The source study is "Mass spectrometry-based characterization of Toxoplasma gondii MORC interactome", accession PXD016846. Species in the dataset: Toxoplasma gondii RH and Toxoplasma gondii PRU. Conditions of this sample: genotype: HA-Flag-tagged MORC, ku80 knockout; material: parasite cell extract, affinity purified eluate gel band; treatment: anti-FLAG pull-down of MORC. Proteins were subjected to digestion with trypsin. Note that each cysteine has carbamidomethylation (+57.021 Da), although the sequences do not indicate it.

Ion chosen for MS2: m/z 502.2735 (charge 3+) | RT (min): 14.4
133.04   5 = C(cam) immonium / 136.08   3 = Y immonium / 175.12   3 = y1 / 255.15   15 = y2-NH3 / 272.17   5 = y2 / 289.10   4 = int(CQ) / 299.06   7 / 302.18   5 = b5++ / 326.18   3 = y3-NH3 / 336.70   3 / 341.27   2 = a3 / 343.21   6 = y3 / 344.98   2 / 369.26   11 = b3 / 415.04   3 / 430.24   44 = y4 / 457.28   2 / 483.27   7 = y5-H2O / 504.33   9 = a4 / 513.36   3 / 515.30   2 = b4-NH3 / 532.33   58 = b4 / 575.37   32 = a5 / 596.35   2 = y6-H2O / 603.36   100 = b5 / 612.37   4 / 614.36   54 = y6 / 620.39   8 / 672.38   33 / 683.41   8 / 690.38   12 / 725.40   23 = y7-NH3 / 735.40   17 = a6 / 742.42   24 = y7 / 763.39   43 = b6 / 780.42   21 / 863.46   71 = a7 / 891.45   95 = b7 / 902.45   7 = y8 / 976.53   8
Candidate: RVLYACQLASAPR (prob. 0.99)
Modified residues: only the fixed ones
Matched intensity: 85%
Bonds covered: 9 of 12
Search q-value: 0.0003
Taxon: Toxoplasma gondii
Neutral mass: 1503.799 Da